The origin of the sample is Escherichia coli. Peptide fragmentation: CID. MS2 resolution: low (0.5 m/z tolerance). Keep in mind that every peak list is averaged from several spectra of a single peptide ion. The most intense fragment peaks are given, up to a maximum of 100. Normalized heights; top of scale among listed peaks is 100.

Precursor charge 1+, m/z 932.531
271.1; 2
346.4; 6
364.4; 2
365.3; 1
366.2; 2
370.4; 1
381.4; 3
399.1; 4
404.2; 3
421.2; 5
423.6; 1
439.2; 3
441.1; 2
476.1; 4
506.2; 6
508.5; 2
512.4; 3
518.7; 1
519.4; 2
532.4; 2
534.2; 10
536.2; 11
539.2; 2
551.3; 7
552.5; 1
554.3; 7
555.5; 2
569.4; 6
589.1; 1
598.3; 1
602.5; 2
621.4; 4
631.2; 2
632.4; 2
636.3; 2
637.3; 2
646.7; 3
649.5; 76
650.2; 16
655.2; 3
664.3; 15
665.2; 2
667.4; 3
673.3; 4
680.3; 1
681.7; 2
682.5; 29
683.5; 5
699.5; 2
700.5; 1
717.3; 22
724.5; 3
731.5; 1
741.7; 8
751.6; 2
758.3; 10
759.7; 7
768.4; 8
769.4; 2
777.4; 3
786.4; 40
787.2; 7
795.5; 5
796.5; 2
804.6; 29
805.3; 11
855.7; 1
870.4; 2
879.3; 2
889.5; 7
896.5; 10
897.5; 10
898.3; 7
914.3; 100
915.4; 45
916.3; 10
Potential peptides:
#1 HILGLDHK (confidence 99%)
Elemental formula: C42H69N13O11 | Monoisotopic mass: 931.5240 Da | Intensity explained: 28% | Bond coverage: 4 of 7 | Protein's organism: Escherichia coli
Matched peaks: {"534.2": "b5", "649.5": "b6", "664.3": "y6-H2O", "665.2": "y6-H2O isotope", "682.5": "y6", "683.5": "y6 isotope", "786.4": "b7"}